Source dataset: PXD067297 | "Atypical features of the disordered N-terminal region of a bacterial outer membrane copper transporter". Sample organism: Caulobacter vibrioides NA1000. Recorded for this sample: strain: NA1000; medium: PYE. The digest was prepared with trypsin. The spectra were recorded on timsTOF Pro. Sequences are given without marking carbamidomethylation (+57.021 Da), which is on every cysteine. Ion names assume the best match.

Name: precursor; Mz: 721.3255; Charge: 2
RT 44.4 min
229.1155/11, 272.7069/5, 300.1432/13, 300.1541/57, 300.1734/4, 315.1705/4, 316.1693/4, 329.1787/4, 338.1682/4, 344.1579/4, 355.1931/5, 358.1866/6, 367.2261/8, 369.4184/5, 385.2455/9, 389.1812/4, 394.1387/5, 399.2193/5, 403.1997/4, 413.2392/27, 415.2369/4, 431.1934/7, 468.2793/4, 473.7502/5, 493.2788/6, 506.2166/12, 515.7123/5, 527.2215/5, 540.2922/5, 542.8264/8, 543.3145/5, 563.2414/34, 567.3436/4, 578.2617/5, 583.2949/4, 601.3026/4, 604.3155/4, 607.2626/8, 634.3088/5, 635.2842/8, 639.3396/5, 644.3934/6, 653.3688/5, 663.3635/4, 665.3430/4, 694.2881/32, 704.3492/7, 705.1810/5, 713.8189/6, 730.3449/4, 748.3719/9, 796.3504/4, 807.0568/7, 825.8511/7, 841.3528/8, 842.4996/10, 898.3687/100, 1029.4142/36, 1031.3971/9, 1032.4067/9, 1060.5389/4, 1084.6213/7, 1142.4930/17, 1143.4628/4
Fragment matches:
y8	898.3687
b3	300.1541
y9	1029.4142
y5	563.2414
y6	694.2881
b4	413.2392
y10	1142.4930
y4	506.2166
b2	229.1155
b7	748.3719
a4	385.2455
y11^2	607.2626
y7	841.3528
internal DALM	431.1934
internal ALM	316.1693
b6	601.3026
b6-H2O	583.2949
b7-H2O	730.3449
First choice: IDALMGFMGSEDR [almost certain]
Precursor mass error: -0.9 ppm
Intensity explained: 60%
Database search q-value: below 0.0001
From protein: Two-component receiver protein CleD (cleD, A0A0H3CCM2)
Position in protein: 253-265